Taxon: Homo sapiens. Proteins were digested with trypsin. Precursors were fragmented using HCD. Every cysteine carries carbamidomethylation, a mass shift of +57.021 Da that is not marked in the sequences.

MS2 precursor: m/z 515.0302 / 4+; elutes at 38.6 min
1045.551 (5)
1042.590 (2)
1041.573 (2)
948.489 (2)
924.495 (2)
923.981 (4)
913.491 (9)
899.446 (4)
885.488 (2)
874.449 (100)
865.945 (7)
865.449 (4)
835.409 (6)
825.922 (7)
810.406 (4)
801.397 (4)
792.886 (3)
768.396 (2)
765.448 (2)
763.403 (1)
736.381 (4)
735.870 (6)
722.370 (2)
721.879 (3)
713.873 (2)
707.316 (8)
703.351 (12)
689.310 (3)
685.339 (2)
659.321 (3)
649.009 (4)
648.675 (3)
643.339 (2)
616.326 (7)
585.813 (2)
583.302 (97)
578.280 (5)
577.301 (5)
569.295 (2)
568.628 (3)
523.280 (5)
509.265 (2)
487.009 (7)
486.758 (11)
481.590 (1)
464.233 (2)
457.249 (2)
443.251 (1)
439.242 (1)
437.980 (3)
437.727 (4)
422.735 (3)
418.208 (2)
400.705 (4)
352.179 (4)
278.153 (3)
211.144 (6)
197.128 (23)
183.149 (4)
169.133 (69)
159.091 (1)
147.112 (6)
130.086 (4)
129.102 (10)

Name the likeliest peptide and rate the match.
{"IPVPANRYTPLKENWMK": "99%"}

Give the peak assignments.
147.112 y1; 278.153 y2; 464.233 y3; 578.280 y4; 707.316 y5; 835.409 y6; 418.208 y6^2+; 948.489 y7; 1045.551 y8; 523.280 y8^2+; 825.922 y13^2+; 874.449 y14^2+; 583.302 y14^3+; 437.727 y14^4+; 923.981 y15^2+; 616.326 y15^3+; 648.675 y16^3+; 486.758 y16^4+; 211.144 b2; 129.102 y1-H2O; 130.086 y1-NH3; 689.310 y5-H2O; 865.449 y14-H2O^2+; 865.945 y14-NH3^2+; 183.149 a2; 169.133 internal-PV-CO; 197.128 internal-PV; 439.242 internal-PANR; 703.351 internal-PANRYT; 159.091 imm. W; 437.980 y14^4+ 13C; 487.009 y16^4+ 13C; 649.009 y16^3+ 13C